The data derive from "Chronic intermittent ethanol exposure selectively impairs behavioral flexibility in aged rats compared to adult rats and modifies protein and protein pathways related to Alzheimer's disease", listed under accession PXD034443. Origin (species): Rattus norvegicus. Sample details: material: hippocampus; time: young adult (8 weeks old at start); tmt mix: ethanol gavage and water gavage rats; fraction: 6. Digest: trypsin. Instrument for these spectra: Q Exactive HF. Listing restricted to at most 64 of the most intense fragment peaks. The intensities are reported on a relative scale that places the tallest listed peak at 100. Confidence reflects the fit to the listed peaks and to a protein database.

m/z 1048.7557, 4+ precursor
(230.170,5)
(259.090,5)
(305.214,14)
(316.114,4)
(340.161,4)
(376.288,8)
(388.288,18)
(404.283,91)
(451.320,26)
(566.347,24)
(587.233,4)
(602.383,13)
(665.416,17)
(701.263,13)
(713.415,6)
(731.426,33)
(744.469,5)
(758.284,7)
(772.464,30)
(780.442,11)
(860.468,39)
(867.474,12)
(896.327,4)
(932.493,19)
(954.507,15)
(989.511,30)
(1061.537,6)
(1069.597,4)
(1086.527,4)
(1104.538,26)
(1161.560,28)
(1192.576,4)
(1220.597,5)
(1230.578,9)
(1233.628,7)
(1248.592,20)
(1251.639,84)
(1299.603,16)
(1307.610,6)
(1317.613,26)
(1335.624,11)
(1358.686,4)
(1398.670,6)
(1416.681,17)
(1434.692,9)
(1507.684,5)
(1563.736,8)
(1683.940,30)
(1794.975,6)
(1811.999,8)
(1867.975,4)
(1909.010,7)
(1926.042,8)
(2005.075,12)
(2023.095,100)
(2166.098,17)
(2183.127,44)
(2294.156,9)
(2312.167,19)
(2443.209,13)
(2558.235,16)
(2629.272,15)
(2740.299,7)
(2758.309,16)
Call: [TMTpro]-VPTEEEDGSSVEADMEC[Carbamidomethyl]PNQK[TMTpro]PAESSDVDK[TMTpro]
Confidence in the match: confident
Backbone bonds with an ion: 26 of 29
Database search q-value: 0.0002
Protein: Heat shock protein 105 kDa (Hsph1, Q66HA8)
Neutral mass: 4190.994 Da
Residues whose order the peaks leave open: P2-T3, P22-E24
Fragment matches: 451.320 = y(1), 566.347 = y(2), 665.416 = y(3), 780.442 = y(4), 867.474 = y(5), 954.507 = y(6), 1251.639 = y(9), 1683.940 = y(10), 1811.999 = y(11), 1926.042 = y(12), 2023.095 = y(13), 2183.127 = y(14), 2312.167 = y(15), 2443.209 = y(16), 2558.235 = y(17), 2629.272 = y(18), 2758.309 = y(19), 404.283 = b(1), 602.383 = b(3), 731.426 = b(4), 860.468 = b(5), 989.511 = b(6), 1104.538 = b(7), 1161.560 = b(8), 1248.592 = b(9), 1335.624 = b(10), 1434.692 = b(11), 1563.736 = b(12), 1233.628 = y(9)-H2O, 1794.975 = y(11)-NH3, 1909.010 = y(12)-NH3, 2005.075 = y(13)-H2O, 2166.098 = y(14)-NH3, 2294.156 = y(15)-H2O, 2740.299 = y(19)-H2O, 713.415 = b(4)-H2O, 1086.527 = b(7)-H2O, 1230.578 = b(9)-H2O, 1317.613 = b(10)-H2O, 1416.681 = b(11)-H2O, 376.288 = a(1), 1220.597 = a(9), 259.090 = internal EE, 316.114 = internal EAD, 340.161 = internal PNQ, 587.233 = internal PAESSD, 701.263 = internal PTEEED, 772.464 = internal PNQK[TMTpro], 305.214 = intact tag